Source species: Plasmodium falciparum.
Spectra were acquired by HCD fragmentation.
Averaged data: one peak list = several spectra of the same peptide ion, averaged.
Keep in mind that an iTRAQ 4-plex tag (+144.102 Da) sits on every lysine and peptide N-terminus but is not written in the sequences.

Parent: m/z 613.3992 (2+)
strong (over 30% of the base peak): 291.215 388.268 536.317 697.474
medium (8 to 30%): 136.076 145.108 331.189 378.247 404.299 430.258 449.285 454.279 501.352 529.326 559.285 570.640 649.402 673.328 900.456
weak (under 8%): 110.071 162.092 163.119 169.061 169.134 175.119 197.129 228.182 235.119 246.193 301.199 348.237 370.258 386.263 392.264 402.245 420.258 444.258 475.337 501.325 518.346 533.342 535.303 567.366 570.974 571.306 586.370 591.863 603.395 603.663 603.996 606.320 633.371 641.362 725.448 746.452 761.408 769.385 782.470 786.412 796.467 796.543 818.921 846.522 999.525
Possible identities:
1. WVVPVLPK | 0.99
Mods: only the fixed ones
Monoisotopic mass: 1224.7838 Da
Residues whose order the peaks leave open: P4-V5
Peak annotations: 388.268 = y2, 291.215 = y1, 697.474 = y5, 529.326 = b3, 145.108 = intact tag, 430.258 = b2, 501.352 = y3, 331.189 = b1, 370.258 = y2-H2O, 796.543 = y6, 169.134 = VP-CO internal, 197.129 = VP internal, 725.448 = b5